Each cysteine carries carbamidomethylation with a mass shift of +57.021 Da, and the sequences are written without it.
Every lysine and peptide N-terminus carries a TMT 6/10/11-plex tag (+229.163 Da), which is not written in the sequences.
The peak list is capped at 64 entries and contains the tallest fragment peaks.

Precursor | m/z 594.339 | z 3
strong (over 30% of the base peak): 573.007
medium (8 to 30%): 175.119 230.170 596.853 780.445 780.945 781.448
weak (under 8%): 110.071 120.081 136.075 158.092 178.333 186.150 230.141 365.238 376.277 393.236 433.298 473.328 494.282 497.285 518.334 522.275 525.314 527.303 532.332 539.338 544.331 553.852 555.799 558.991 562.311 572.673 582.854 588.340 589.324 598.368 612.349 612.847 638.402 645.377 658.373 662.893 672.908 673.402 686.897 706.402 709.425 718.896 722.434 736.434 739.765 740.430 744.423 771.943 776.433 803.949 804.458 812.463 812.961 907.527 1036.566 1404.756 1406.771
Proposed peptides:
  YEALKEPM(ox)VAR: confident, 99%
Theoretical neutral mass: 1779.9959 Da
Bonds covered: 8 of 10
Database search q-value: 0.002
Source protein: Spectrin alpha chain, non-erythrocytic 1 (SPTAN1, Q13813)
Observed mass: 1779.995 Da
Assignments: 136.075 -> immonium Y | 158.092 -> y1-NH3 | 175.119 -> y1 | 230.170 -> intact tag | 365.238 -> a1 | 393.236 -> b1 | 494.282 -> a2 | 522.275 -> b2 | 525.314 -> y5-CH4SO | 532.332 -> b5++ | 573.007 -> parent-CH4SO+++ | 588.340 -> parent-H2O+++ | 596.853 -> b6++ | 645.377 -> b7++ | 706.402 -> b4 | 718.896 -> b8++ | 803.949 -> b10++ | 804.458 -> b10++ iso1

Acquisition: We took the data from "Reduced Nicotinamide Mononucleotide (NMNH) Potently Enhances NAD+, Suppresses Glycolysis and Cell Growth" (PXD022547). The sample material stems from Homo sapiens. Experimental condition: material: cultured cells. The peptides result from digestion with trypsin. Acquisition details: instrument Orbitrap Fusion Lumos, fragmentation HCD.